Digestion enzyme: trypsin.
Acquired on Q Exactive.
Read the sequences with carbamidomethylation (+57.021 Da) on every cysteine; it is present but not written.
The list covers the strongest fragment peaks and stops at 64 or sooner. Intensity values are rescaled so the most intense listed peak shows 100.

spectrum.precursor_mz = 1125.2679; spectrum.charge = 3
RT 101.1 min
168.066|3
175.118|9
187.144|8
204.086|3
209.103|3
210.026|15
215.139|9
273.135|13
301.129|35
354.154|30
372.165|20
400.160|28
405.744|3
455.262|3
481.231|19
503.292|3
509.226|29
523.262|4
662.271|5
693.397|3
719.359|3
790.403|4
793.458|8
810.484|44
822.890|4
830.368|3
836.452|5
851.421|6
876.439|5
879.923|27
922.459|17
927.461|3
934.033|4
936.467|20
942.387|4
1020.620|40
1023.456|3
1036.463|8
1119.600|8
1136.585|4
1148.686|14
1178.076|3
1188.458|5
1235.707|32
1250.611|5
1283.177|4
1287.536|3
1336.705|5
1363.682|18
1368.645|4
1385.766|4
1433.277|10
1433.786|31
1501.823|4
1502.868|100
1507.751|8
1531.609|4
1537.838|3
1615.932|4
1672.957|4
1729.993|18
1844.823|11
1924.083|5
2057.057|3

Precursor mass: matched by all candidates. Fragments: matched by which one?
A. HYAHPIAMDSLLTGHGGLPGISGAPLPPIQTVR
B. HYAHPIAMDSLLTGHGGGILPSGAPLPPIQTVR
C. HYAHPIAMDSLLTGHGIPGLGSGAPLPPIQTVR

It is A, HYAHPIAMDSLLTGHGGLPGISGAPLPPIQTVR. Compare the matched b and y ions: 26 for A, 24 for B and 22 for C.

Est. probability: 99%
Assignments: 1502.868 y15+ | 810.484 y7+ | 1020.620 y9+ | 301.129 b2+ | 1235.707 y12+ | 1433.786 y29++ isotope | 354.154 b3-H2O+ | 509.226 b4+ | 879.923 b17++ | 372.165 b3+ | 936.467 b18++ | 481.231 a4+ | 1729.993 y18+ | 1148.686 y11+ | 273.135 a2+ | 1433.277 y29++ | 215.139 LT internal | 175.118 y1+ | 187.144 LT-CO internal | 793.458 y7-NH3+ | 1507.751 b14+ | 1036.463 b9+ | 1119.600 precursor-NH3+++ | 851.421 b16++ | 1924.083 y20+ | 1615.932 y16+ | 934.033 y19++ | 1501.823 y30++ | 822.890 b15++ | 790.403 b7+ | 1672.957 y17+ | 209.103 AH internal | 927.461 b18-H2O++ | 503.292 y4+ | 719.359 b6+ | 405.744 y7++